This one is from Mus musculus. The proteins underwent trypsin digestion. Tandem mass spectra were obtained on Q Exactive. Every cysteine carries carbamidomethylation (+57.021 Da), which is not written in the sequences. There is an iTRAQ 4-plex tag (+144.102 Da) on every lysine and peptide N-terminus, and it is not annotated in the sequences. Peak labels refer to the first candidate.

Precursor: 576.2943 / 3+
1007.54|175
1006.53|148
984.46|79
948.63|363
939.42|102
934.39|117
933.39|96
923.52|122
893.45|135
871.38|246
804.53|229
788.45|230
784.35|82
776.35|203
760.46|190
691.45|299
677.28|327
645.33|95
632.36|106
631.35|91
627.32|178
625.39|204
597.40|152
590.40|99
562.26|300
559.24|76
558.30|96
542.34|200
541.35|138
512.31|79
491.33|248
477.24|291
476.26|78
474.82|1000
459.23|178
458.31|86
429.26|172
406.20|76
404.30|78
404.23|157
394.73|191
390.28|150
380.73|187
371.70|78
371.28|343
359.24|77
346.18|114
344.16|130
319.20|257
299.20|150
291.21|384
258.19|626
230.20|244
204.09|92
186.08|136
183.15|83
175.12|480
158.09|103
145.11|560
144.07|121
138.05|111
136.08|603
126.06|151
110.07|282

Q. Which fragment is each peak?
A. 175.12 is y1 | 346.18 is y3 | 562.26 is y5 | 677.28 is y6 | 776.35 is y7 | 939.42 is y8 | 512.31 is b4 | 625.39 is b5 | 788.45 is b6 | 394.73 is b6++ | 476.26 is b7++ | 158.09 is y1-NH3 | 597.40 is a5 | 760.46 is a6 | 136.08 is Imm-Y | 145.11 is whole tag

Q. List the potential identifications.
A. RGPGLYYVDSEGNR - 99%

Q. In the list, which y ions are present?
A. y1, y3, y5, y6, y7 and y8.

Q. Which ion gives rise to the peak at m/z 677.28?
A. That peak, m/z 677.28, is y6: the last 6 residues (DSEGNR), charge 1+.

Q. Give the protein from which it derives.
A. Proteasome subunit beta type-5 (Psmb5, O55234), residues 166 to 179.